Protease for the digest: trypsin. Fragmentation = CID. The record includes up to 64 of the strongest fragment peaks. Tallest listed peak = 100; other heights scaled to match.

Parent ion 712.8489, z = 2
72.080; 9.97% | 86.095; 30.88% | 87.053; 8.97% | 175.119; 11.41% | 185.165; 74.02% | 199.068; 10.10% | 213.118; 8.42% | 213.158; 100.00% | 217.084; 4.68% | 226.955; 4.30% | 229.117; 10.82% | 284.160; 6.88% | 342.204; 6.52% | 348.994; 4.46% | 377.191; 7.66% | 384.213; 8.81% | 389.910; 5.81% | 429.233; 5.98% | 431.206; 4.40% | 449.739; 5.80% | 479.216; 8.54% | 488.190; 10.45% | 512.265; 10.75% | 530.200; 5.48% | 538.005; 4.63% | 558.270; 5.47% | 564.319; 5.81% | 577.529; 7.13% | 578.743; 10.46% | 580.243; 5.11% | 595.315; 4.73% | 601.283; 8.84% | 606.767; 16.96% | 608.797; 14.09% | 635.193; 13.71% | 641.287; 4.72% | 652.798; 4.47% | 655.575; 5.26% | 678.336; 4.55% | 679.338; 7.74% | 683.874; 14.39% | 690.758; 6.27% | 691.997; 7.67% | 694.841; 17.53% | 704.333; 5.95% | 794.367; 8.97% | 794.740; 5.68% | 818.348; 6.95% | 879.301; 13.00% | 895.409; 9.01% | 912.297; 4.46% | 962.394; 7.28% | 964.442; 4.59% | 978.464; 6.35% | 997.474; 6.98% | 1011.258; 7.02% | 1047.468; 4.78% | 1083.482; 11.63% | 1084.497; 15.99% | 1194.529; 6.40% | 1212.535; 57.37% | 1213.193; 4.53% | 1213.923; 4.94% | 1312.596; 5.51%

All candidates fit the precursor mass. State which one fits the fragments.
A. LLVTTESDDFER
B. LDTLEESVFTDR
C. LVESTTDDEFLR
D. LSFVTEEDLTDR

It is C, LVESTTDDEFLR. Per candidate, the matched b and y ions number 1 for A, 2 for B, 11 for C and 1 for D.

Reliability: very high, 99%
Fragment matches:
175.119: y1
564.319: y4
679.338: y5
794.367: y6
895.409: y7
1083.482: y9
1212.535: y10
606.767: y10++
213.158: b2
342.204: b3
429.233: b4
978.464: y8-H2O
1194.529: y10-H2O
512.265: b5-H2O
185.165: a2
704.333: parent-NH3++
229.117: internal VE
72.080: immonium V
86.095: immonium L/I